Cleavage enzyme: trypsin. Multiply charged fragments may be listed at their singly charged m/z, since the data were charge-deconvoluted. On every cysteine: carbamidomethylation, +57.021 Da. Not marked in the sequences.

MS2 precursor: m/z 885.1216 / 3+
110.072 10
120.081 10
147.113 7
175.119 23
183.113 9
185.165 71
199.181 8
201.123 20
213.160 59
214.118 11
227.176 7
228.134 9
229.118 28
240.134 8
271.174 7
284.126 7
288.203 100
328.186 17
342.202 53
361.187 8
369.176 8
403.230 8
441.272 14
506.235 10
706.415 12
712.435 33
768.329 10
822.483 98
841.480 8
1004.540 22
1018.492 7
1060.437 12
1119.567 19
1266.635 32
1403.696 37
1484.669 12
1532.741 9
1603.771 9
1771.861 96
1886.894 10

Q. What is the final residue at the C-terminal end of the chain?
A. Arginine, symbol R.

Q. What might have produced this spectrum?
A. IVEVVNLDPAAEHFDYEPLVDIR
Est. probability: 99%
Also possible: none close

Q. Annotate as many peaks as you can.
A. 288.203 [y2], 1771.861 [y15], 185.165 [a2], 213.160 [b2], 342.202 [b3], 1403.696 [y11], 712.435 [y6], 1266.635 [y10], 229.118 [internal-VE], 175.119 [y1], 1004.540 [y8], 201.123 [internal-VE-28], 1119.567 [y9], 328.186 [internal-VEV], 441.272 [b4], 214.118 [internal-VN], 1886.894 [y16], 110.072 [imm. H], 120.081 [imm. F], 506.235 [internal-PAAEH], 1603.771 [y13], 228.134 [internal-NL], 1532.741 [y12], 369.176 [internal-PAAE], 841.480 [y7], 403.230 [y3], 240.134 [internal-PAA], 271.174 [y2-17], 284.126 [internal-DPA]